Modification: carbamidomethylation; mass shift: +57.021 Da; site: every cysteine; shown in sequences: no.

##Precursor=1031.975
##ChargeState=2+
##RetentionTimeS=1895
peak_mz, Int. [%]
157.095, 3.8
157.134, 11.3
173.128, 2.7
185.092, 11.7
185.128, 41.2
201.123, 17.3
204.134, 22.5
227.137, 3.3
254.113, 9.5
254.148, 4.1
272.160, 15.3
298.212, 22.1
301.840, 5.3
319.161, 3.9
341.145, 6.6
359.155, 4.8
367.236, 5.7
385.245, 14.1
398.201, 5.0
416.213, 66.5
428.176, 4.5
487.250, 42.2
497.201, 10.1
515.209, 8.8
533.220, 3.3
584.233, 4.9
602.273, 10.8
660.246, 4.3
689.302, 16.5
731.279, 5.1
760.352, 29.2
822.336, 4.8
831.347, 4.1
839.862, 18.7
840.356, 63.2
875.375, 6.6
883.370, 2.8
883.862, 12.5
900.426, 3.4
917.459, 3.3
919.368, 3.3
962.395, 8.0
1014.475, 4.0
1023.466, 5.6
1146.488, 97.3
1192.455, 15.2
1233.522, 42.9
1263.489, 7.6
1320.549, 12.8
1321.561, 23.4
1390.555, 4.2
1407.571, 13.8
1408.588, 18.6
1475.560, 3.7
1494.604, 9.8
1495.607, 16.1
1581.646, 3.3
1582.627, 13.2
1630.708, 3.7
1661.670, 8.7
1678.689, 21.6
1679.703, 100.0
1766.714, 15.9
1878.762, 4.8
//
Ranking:
- IALSPSSSSSPSSDASDAPDGK, 0.99
Modifications: none; Formula: C83H135N23O38; Intensity explained: 64%; Backbone bonds with an ion: 18 of 21; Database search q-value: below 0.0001; Protein's organism: Sordaria macrospora; Observed mass: 2061.935 Da; Order not shown by the fragments: I1-A2, P11-S12, G21-K22
What each peak is: {"y12": 1146.488, "y4": 416.213, "y13": 1233.522, "y5": 487.250, "b2": 185.128, "y8": 760.352, "y2": 204.134, "b3": 298.212, "y18": 1678.689, "y18++": 839.862, "int LS": 201.123, "y7": 689.302, "y16 13C": 1495.607, "int ALS": 272.160, "b4": 385.245, "y15": 1407.571, "y14": 1320.549, "int SP": 185.092, "a2": 157.134, "y6": 602.273, "y16": 1494.604, "y18-NH3": 1661.670, "y10": 962.395, "int APDG": 341.145, "y9": 875.375, "b4-H2O": 367.236, "parent-NH3++": 1023.466, "y4-H2O": 398.201, "int SPSS": 359.155, "y15-NH3": 1390.555, "int ALS-H2O": 254.148, "y18-NH3++": 831.347, "y3": 319.161, "int SP-CO": 157.095, "int PSSSSS": 533.220, "b10": 917.459, "y17": 1581.646, "y19++": 883.370, "int LS-CO": 173.128}

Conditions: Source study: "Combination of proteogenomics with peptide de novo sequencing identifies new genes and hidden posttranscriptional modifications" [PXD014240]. The sample originates from Sordaria macrospora. Sample details: strain: R19027 (wild type); genotype: wild type; genome: PRJNA391581; material: mycelium; time: 7 days; medium: BMM liquid medium; method: trypsin digestion, pH 8. The proteins were cleaved with trypsin.